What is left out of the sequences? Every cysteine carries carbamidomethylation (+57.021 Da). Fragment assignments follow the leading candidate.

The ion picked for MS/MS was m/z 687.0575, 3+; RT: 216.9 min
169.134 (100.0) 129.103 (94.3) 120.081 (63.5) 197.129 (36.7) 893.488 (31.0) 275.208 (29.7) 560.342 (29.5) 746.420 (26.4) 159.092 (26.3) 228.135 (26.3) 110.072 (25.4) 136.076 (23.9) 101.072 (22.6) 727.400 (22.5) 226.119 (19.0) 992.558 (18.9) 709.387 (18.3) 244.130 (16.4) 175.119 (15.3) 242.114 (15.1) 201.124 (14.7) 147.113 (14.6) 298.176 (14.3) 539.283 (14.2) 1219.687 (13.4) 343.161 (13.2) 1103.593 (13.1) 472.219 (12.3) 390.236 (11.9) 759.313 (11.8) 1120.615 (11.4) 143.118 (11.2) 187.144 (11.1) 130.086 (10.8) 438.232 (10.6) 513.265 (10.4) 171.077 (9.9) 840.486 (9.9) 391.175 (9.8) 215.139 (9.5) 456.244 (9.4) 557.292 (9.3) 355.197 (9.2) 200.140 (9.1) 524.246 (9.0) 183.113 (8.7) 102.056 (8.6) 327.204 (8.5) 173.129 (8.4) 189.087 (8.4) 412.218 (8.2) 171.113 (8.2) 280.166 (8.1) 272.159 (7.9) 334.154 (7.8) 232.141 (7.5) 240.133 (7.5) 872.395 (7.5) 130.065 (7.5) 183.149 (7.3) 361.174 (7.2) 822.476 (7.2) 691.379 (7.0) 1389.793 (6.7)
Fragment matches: [(101.072, "immonium Q"), (120.081, "immonium F"), (129.103, "y1-H2O"), (130.086, "y1-NH3"), (143.118, "int(LG-CO)"), (147.113, "y1"), (159.092, "immonium W"), (169.134, "a2"), (171.077, "int(TS-H2O)"), (171.113, "int(LG)"), (173.129, "int(VT-CO)"), (183.113, "int(VT-H2O)"), (187.144, "int(TL-CO)"), (189.087, "int(TS)"), (197.129, "b2"), (200.140, "int(VQ-CO)"), (201.124, "int(VT)"), (215.139, "int(TL)"), (228.135, "int(VQ)"), (244.130, "int(DK)"), (272.159, "y5-NH3(2+)"), (275.208, "y2"), (280.166, "b3-H2O"), (298.176, "b3"), (327.204, "int(VQV)"), (334.154, "int(FW)"), (361.174, "int(TSAT)"), (390.236, "y3"), (391.175, "int(FWG)"), (438.232, "b5-H2O"), (456.244, "b5"), (472.219, "int(WGLD)"), (539.283, "b6-H2O"), (557.292, "b6"), (560.342, "y5"), (709.387, "b8-H2O"), (727.400, "b8"), (746.420, "y6"), (822.476, "b9-H2O"), (840.486, "b9"), (893.488, "y7"), (992.558, "y8"), (1103.593, "y9-NH3"), (1120.615, "y9"), (1219.687, "y10"), (1389.793, "y12")]
Rank 1: PVTSATLGIVQVFWGLDKK
Certainty: 99%
Mods: none
Elemental formula: C97H155N23O26
Theoretical neutral mass: 2058.1514 Da
Explained intensity: 80%
Cleavages seen: 15 of 18
Measured neutral mass: 2058.151 Da
Stretches of unproven order: P1-V2, S4-A5, G15-L16

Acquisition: The biological source of the sample is Homo sapiens. The sample: material: peripheral blood mononuclear cells; treatment: untreated control; extract: nuclear proteins; method: Q Exactive LC-MS/MS. The data were collected using HCD fragmentation.